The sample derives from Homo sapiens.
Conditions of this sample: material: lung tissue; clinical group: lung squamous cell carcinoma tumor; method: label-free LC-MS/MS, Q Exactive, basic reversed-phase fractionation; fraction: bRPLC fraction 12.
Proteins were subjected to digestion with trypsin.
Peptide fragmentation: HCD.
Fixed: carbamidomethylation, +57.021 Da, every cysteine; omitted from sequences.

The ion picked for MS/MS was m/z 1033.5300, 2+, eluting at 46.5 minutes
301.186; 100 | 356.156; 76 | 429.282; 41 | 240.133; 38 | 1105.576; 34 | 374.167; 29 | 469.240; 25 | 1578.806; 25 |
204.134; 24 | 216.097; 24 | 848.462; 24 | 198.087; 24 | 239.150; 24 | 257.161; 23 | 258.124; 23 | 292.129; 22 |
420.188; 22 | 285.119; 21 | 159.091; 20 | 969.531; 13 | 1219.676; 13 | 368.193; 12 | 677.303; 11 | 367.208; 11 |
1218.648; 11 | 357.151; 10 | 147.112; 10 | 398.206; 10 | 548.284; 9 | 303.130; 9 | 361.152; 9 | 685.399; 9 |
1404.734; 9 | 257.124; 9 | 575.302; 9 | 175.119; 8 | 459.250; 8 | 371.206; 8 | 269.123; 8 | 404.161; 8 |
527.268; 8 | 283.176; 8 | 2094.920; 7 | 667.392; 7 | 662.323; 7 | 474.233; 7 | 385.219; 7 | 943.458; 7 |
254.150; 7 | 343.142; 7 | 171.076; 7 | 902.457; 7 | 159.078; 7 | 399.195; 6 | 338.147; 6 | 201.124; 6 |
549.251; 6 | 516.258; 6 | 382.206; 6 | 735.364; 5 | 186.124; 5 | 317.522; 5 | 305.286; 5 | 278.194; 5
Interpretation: ASQSISSWLAWYQQKPGK with an M+1 precursor, probable, 90%
Mods: none | Formula: C95H141N25O27 | Calculated monoisotopic mass: 2064.0429 Da | Matched intensity: 71% | From protein: Immunoglobulin kappa variable 1-5 (IGKV1-5, P01602) | Protein positions: 47-64 | Protein's organism: Homo sapiens | Residues the ladder does not order: A1-S2, Q3-S4, W8-L9, A10-W11
Matched peaks:
301.186; 100 (y3) | 356.156; 76 (b4-H2O) | 429.282; 41 (y4) | 240.133; 38 (unknown) | 1105.576; 34 (y9) | 374.167; 29 (b4) | 469.240; 25 (b5-H2O) | 1578.806; 25 (y13) |
204.134; 24 (y2) | 216.097; 24 (SQ internal) | 848.462; 24 (y7) | 198.087; 24 (SQ-H2O internal) | 239.150; 24 (unknown) | 257.161; 23 (QK internal) | 258.124; 23 (AW internal) | 292.129; 22 (YQ internal) |
420.188; 22 (YQQ internal) | 285.119; 21 (SQS-H2O internal) | 159.091; 20 (immonium W) | 969.531; 13 (unknown) | 1219.676; 13 (unknown) | 368.193; 12 (unknown) | 677.303; 11 (unknown) | 367.208; 11 (unknown) |
1218.648; 11 (unknown) | 357.151; 10 (unknown) | 147.112; 10 (y1) | 398.206; 10 (unknown) | 548.284; 9 (YQQK internal) | 303.130; 9 (SQS internal) | 361.152; 9 (SSW internal) | 685.399; 9 (y6) |
1404.734; 9 (y11) | 257.124; 9 (QQ internal) | 575.302; 9 (unknown) | 175.119; 8 (unknown) | 459.250; 8 (unknown) | 371.206; 8 (WLA internal) | 269.123; 8 (b3-H2O) | 404.161; 8 (unknown) |
527.268; 8 (unknown) | 283.176; 8 (y3-H2O) | 2094.920; 7 (unknown) | 667.392; 7 (unknown) | 662.323; 7 (unknown) | 474.233; 7 (ISSW internal) | 385.219; 7 (QQK internal) | 943.458; 7 (b9-NH3) |
254.150; 7 (unknown) | 343.142; 7 (SSW-H2O internal) | 171.076; 7 (unknown) | 902.457; 7 (unknown) | 159.078; 7 (b2) | 399.195; 6 (unknown) | 338.147; 6 (unknown) | 201.124; 6 (SI internal) |
549.251; 6 (unknown) | 516.258; 6 (unknown) | 382.206; 6 (unknown) | 735.364; 5 (unknown) | 186.124; 5 (y2-H2O) | 317.522; 5 (unknown) | 305.286; 5 (unknown) | 278.194; 5 (unknown)